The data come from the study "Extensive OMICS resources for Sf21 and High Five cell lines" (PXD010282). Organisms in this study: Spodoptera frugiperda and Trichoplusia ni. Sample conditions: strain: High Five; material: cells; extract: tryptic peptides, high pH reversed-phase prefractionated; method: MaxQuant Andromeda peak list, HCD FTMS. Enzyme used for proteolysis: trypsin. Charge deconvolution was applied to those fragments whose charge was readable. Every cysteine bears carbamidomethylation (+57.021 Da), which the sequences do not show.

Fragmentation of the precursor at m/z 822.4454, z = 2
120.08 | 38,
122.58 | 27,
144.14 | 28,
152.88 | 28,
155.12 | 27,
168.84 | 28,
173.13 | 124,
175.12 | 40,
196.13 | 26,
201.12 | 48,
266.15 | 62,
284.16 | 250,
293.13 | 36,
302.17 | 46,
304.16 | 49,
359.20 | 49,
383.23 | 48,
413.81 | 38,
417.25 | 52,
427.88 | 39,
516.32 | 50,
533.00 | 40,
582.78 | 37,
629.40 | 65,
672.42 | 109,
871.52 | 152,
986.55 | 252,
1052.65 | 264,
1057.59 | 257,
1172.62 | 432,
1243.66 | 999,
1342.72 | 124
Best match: LSTVADADEILVLER
Match confidence: near certain
Other possibilities: none
Monoisotopic mass: 1642.8778 Da
Mass error: -0.9 ppm
Bonds covered: 12 of 14
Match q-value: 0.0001
Protein match: Iron-sulfur clusters transporter ABCB7, mitochondrial (LOC113502724, A0A7E5WHH6)
Position in protein: 672-686
Taxon: Trichoplusia ni
Measured neutral mass: 1642.876 Da
Peak labels: 173.13 -> a2+ | 175.12 -> y1+ | 201.12 -> b2+ | 284.16 -> b3-H2O+ | 302.17 -> b3+ | 304.16 -> y2+ | 383.23 -> b4-H2O+ | 417.25 -> y3+ | 516.32 -> y4+ | 629.40 -> y5+ | 871.52 -> y7+ | 986.55 -> y8+ | 1057.59 -> y9+ | 1172.62 -> y10+ | 1243.66 -> y11+ | 1342.72 -> y12+